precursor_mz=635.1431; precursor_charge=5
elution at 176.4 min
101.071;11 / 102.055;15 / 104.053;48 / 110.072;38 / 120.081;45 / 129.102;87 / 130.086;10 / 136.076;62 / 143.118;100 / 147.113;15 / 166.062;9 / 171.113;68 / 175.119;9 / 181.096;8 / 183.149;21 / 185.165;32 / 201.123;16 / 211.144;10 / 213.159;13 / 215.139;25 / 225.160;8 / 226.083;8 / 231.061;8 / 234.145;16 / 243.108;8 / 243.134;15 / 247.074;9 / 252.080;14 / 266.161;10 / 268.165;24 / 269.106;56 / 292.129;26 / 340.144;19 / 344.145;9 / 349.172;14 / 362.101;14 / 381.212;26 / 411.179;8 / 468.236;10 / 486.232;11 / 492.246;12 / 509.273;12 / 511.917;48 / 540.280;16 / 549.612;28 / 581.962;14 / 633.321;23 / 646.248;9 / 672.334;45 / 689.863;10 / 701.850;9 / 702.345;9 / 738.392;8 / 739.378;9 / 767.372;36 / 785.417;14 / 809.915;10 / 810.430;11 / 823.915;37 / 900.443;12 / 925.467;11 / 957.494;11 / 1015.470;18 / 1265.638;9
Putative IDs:
- VAVLENQNKTLIEELKALKDLYC[Carbamidomethyl]HKSD	weak, 60%
Identified fragments: 349.172 = y3; 486.232 = y4; 739.378 = y12^2+; 171.113 = b2; 143.118 = a2; 101.071 = imm Q; 102.055 = imm E; 110.072 = imm H; 136.076 = imm Y

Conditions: Taxon: Homo sapiens. Sample conditions: material: peripheral blood mononuclear cells; treatment: untreated control; extract: nuclear proteins; method: Q Exactive LC-MS/MS. The peptide ions were fragmented by HCD.